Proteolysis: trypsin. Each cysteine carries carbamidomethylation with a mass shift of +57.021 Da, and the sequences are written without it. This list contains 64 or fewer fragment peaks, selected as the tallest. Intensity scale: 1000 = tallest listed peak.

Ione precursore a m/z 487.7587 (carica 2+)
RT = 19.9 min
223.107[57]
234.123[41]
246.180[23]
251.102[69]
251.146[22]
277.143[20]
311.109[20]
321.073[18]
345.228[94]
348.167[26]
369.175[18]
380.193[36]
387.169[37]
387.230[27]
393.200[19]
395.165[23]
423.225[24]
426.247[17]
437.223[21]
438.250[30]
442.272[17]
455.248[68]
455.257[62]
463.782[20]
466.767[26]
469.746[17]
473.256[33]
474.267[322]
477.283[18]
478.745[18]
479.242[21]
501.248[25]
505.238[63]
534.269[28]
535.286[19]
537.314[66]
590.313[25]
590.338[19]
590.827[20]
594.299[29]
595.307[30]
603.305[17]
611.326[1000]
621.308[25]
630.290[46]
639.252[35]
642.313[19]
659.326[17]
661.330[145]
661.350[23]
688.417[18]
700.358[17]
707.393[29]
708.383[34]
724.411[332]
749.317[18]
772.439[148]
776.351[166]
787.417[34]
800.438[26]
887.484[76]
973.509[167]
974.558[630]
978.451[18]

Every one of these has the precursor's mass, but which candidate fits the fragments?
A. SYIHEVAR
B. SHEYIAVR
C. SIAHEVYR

A.

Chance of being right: 0.99
Fragment assignments: 345.228: y3, 474.267: y4, 611.326: y5, 724.411: y6, 887.484: y7, 251.102: b2, 501.248: b4, 630.290: b5, 594.299: y5-NH3, 707.393: y6-NH3, 223.107: a2, 478.745: precursor-H2O(2+), 479.242: precursor-NH3(2+), 380.193: IHE internal